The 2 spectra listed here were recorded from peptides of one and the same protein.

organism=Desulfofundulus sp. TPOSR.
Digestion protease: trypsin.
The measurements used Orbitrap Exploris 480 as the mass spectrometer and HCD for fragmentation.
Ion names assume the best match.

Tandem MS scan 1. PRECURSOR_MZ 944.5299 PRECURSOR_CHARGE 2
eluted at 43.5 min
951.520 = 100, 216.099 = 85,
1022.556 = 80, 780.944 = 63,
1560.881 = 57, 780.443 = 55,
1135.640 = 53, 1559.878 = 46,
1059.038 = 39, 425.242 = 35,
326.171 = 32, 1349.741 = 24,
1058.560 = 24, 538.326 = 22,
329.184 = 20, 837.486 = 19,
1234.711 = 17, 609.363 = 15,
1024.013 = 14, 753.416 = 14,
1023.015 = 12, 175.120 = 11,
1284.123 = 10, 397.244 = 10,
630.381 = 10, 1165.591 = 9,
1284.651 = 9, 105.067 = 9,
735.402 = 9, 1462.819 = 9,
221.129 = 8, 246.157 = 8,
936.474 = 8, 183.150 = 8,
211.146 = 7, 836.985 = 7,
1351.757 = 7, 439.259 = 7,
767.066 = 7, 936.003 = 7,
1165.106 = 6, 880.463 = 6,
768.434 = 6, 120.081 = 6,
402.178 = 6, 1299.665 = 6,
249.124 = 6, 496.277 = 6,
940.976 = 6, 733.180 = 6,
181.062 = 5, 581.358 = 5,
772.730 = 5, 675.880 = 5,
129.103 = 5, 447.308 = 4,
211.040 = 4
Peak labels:
175.12 → y1
630.38 → y5
951.52 → y8
1022.56 → y9
1135.64 → y10
1234.71 → y11
1349.74 → y12
1462.82 → y13
1559.88 → y14
780.44 → y14²⁺
836.99 → y15²⁺
216.10 → b2
329.18 → b3
753.42 → b7
735.40 → b7-H2O
183.15 → int LP-CO
211.15 → int LP
326.17 → int PID
425.24 → int PIDV
439.26 → int LPID
538.33 → int PIDVI
609.36 → int PIDVIA
780.94 → y14²⁺ isotope
1560.88 → y14 isotope
Suggested sequence: SQLPIDVIAPSHGVIWR
Confidence in the match: high, 99%

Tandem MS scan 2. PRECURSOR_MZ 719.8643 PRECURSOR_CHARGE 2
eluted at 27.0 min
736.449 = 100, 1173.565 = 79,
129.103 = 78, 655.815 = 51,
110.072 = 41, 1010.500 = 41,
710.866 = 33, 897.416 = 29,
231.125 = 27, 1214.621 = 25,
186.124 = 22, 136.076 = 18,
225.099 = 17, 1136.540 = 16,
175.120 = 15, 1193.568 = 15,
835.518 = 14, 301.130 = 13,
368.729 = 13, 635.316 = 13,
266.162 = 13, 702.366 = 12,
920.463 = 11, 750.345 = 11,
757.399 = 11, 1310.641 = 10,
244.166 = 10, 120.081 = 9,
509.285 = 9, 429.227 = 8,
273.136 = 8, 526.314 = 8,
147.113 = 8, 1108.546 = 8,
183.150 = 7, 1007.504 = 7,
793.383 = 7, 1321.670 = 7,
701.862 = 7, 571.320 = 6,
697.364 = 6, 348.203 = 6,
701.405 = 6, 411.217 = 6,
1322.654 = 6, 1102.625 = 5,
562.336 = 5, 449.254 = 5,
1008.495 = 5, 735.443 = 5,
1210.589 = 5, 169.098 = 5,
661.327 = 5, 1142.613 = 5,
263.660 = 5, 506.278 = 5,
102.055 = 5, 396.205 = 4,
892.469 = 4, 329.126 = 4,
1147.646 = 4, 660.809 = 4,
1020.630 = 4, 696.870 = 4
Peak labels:
175.12 → y1
506.28 → y4
635.32 → y5
750.35 → y6
897.42 → y7
1010.50 → y8
1173.57 → y9
655.82 → y10²⁺
266.16 → b2
429.23 → b3
411.22 → b3-H2O
710.87 → prec-H2O²⁺
102.06 → imm. E
110.07 → imm. H
120.08 → imm. F
136.08 → imm. Y
Suggested sequence: KHYLFDEMLSR
Confidence in the match: high, 99%

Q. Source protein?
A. Flavorubredoxin (SAMN02745219_01640, A0A1M6G5M6, Desulfofundulus thermosubterraneus).

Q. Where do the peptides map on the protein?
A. KHYLFDEMLSR (51-61), SQLPIDVIAPSHGVIWR (211-227).

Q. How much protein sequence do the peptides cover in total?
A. They cover 28 of 390 residues (7%).